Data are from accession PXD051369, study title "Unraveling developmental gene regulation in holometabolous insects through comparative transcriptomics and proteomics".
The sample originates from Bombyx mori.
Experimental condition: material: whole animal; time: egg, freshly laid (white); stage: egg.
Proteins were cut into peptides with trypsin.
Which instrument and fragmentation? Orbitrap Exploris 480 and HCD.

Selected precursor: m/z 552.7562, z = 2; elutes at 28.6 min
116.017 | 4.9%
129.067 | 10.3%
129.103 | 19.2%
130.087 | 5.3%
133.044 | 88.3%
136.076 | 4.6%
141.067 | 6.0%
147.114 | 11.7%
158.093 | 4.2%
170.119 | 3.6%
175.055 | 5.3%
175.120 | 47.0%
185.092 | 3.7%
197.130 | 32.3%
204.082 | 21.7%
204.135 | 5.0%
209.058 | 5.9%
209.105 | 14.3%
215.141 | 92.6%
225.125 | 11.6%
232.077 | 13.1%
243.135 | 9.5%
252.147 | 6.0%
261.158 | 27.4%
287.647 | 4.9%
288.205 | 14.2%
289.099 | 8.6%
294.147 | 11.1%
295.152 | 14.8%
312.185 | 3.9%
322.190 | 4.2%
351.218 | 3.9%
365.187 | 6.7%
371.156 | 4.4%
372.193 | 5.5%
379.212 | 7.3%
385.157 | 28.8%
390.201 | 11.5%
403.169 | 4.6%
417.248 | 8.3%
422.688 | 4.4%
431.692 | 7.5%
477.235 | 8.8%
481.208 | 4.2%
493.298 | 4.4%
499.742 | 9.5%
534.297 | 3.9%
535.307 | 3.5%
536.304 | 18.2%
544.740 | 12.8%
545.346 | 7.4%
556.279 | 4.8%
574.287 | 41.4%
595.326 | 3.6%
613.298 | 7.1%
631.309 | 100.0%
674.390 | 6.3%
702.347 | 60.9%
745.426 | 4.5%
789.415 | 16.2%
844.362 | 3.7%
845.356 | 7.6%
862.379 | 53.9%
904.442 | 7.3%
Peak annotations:
129.07  internal AG
129.10  y1-H2O+
130.09  y1-NH3+
133.04  Imm-C(cam)
147.11  y1+
185.09  internal PS
204.08  internal C(+57.02)A-CO
204.14  y2+
215.14  a2+
225.13  b2-H2O+
232.08  internal C(+57.02)A
243.14  b2+
261.16  y3+
287.65  y6++
289.10  internal C(+57.02)AG
371.16  internal GPSE
372.19  y4-H2O+
385.16  b3-H2O+
390.20  y4+
403.17  b3+
422.69  y9-H2O++
431.69  y9++
477.24  y5+
556.28  y6-H2O+
574.29  y6+
613.30  y7-H2O+
631.31  y7+
702.35  y8+
844.36  b8+
845.36  y9-NH3+
862.38  y9+
Putative peptide: EIC(+57.02)AGPSEGGK
Probability: 0.99
Mods: carbamidomethylation on C3
Calculated monoisotopic mass: 1103.4917 Da
Error: +5.5 ppm
Explained intensity: 69%
Order not shown by the fragments: E1-I2